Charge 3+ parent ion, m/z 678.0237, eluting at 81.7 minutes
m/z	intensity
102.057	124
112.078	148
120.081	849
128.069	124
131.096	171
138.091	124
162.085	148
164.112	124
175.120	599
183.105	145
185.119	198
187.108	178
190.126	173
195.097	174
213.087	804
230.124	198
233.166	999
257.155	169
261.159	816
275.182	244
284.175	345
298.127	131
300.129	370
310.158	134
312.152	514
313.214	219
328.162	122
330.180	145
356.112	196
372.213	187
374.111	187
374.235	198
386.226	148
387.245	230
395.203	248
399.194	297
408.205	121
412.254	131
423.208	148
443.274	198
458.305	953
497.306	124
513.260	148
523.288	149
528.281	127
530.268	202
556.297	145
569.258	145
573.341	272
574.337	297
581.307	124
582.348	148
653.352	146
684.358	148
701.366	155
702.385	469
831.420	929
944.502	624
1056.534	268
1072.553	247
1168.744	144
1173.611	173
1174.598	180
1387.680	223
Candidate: IFLSSPDVTQLEEDALVR [near certain]
Modifications: none | Molecular formula: C90H146N22O31 | Calculated mass: 2031.0524 Da | Matched intensity: 48% | Bonds covered: 10 of 17 | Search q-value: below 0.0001 | Residues the ladder does not order: I1-F2, L3-P6, D7-V8, A15-V17
What each peak is:
102.057	124	unknown
112.078	148	unknown
120.081	849	immonium F
128.069	124	unknown
131.096	171	unknown
138.091	124	unknown
162.085	148	unknown
164.112	124	unknown
175.120	599	y1
183.105	145	unknown
185.119	198	unknown
187.108	178	unknown
190.126	173	unknown
195.097	174	unknown
213.087	804	int(PD)
230.124	198	unknown
233.166	999	a2
257.155	169	unknown
261.159	816	b2
275.182	244	unknown
284.175	345	unknown
298.127	131	unknown
300.129	370	unknown
310.158	134	unknown
312.152	514	unknown
313.214	219	unknown
328.162	122	unknown
330.180	145	unknown
356.112	196	unknown
372.213	187	unknown
374.111	187	unknown
374.235	198	unknown
386.226	148	unknown
387.245	230	unknown
395.203	248	unknown
399.194	297	unknown
408.205	121	unknown
412.254	131	unknown
423.208	148	unknown
443.274	198	unknown
458.305	953	y4
497.306	124	unknown
513.260	148	unknown
523.288	149	unknown
528.281	127	y9-NH3^2
530.268	202	unknown
556.297	145	unknown
569.258	145	unknown
573.341	272	y5
574.337	297	unknown
581.307	124	unknown
582.348	148	unknown
653.352	146	unknown
684.358	148	y6-H2O
701.366	155	unknown
702.385	469	y6
831.420	929	y7
944.502	624	y8
1056.534	268	unknown
1072.553	247	y9
1168.744	144	unknown
1173.611	173	y10
1174.598	180	unknown
1387.680	223	y12

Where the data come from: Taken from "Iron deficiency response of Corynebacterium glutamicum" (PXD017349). The sample analysed here came from Corynebacterium glutamicum ATCC 13032. Sample conditions: strain: ATCC 13032; genotype: wild type; material: cells; medium: glucose minimal medium; time: late exponential phase; treatment: regular iron; dose: 36 µM iron. Digestion protease: trypsin. Instrument: TripleTOF 6600.